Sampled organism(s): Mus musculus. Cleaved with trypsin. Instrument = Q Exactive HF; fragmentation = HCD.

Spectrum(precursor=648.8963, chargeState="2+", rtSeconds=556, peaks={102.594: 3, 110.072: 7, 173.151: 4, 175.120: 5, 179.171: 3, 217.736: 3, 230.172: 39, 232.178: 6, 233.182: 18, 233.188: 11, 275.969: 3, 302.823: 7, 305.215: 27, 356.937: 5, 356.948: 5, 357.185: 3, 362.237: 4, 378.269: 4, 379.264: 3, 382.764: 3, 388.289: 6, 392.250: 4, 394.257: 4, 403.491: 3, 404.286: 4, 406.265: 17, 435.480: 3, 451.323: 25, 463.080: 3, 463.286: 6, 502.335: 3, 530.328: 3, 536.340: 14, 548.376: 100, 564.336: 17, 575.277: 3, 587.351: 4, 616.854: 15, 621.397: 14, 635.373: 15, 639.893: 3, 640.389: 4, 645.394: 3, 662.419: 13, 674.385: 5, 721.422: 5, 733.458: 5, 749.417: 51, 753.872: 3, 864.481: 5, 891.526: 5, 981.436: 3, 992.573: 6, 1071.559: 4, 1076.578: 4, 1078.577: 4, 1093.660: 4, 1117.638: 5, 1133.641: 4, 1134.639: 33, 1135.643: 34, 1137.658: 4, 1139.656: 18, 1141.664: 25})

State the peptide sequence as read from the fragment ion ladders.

The precursor m/z of 648.8963 at charge 2+ translates to a neutral mass of 1295.778 Da.

We read the y series from the C-terminus, starting from water plus a proton (19.018):
y1 451.323: +432.305 = K(+304.21)
y2 548.376: +97.053 = P
y3 662.419: +114.043 = N
y4 733.458: +71.039 = A
y6 891.526: +158.068 = a gap that may be A + S, or G + T (this step gives no order)
Beyond the last y ion, up to the whole peptide (MH+): 405.26 = T with the terminal +304.21

Here is the b series, read from the N-terminus and starting from a proton (1.007):
b1 406.265: +405.258 = T with the terminal +304.21
b2 463.286: +57.021 = G
b3 564.336: +101.050 = T
b4 635.373: +71.037 = A
b5 749.417: +114.044 = N
Remaining mass between the last b ion and MH+ - H2O: 529.36 = a gap that may be K(+304.21) + P (this step gives no order)

The matching sequence is (tmtpro)-TGTANPK(tmtpro), which has a calculated mass of 1295.769 Da.

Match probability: 99%
What each peak is: cleaved tag 305.215; a1 378.269; b1 406.265; y1 451.323; b2 463.286; a3 536.340; y2 548.376; b3 564.336; b4 635.373; precursor-18(2+) 639.893; precursor-17(2+) 640.389; y3-17 645.394; y3 662.419; a5 721.422; y4 733.458; b5 749.417; y6 891.526